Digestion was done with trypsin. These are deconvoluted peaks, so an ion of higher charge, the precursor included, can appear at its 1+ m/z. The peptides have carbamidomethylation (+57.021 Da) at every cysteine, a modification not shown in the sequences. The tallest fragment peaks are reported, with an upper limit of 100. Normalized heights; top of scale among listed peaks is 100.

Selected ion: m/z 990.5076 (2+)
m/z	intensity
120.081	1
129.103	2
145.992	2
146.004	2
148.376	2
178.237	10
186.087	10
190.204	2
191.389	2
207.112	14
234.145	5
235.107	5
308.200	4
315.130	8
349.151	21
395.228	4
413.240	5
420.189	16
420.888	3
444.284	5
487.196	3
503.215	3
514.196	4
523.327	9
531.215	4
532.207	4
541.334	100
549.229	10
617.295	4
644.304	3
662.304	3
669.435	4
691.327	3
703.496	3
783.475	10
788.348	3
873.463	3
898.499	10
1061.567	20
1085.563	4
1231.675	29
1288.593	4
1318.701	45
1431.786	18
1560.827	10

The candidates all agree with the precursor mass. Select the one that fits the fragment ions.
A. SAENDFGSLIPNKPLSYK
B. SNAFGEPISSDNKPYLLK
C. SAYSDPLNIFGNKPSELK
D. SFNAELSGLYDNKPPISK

Option: D; peptide: SFNAELSGLYDNKPPISK. Number of matched b and y ions: 0 for A, 2 for B, 0 for C and 16 for D.

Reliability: 99%
Peak labels:
y(2) 234.145
y(4) 444.284
y(5) 541.334
y(6) 669.435
y(7) 783.475
y(8) 898.499
y(9) 1061.567
y(11) 1231.675
y(12) 1318.701
y(13) 1431.786
y(14) 1560.827
y(16)²⁺ 873.463
b(2) 235.107
b(3) 349.151
b(4) 420.189
b(5) 549.229
y(1)-H2O 129.103
y(5)-H2O 523.327
b(5)-H2O 531.215
b(5)-NH3 532.207
b(6)-H2O 644.304
b(8)-H2O 788.348
a(2) 207.112
int NA 186.087
int PPI 308.200
int NAE 315.130
int PPIS 395.228
imm F 120.081